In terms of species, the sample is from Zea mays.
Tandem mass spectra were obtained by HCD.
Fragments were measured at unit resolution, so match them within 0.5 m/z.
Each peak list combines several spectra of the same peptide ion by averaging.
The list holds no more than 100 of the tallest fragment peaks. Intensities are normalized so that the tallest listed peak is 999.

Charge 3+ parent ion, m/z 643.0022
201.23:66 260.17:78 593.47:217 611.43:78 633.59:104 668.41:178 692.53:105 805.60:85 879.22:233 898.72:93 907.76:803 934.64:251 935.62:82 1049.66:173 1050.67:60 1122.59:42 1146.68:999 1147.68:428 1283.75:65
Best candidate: IGDSLSAHPN(deam)ELVAVFTR, 99%
Elemental formula: C85H135N23O28
Monoisotopic mass: 1925.9847 Da
Intensity explained: 90%
Backbone bonds with an ion: 9 of 17
Source protein: Sucrose synthase 2 (SUS1, P49036)
Protein positions: 20-37
Order not fixed by the main ion series: D3-A7, A14-R18
Assigned peaks:
593.47: y(5)
692.53: y(6)
805.60: y(7)
934.64: y(8)
1049.66: y(9)
1146.68: y(10)
1283.75: y(11)
879.22: y(16)++
907.76: y(17)++
1122.59: b(11)
633.59: y(11)-H2O++
898.72: y(17)-H2O++
935.62: y(8) iso1
1050.67: y(9) iso1
1147.68: y(10) iso1